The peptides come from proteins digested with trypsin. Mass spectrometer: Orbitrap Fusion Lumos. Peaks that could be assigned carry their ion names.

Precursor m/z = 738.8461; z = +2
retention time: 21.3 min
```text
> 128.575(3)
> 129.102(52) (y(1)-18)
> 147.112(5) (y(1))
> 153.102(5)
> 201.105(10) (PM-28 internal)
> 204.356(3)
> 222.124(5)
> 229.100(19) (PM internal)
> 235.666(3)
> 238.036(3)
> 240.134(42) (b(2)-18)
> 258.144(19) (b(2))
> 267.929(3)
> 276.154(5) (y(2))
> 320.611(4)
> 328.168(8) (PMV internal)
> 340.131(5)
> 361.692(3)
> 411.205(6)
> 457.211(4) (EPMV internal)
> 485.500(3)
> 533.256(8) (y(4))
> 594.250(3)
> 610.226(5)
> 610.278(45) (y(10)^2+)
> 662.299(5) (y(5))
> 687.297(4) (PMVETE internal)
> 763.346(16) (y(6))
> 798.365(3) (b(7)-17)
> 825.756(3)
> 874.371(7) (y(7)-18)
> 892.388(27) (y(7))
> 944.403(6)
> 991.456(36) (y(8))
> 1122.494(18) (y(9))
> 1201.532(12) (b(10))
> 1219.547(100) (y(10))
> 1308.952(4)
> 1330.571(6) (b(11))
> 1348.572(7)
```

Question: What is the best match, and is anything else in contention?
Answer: KEPMVETEQEEK
Probability correct: 99%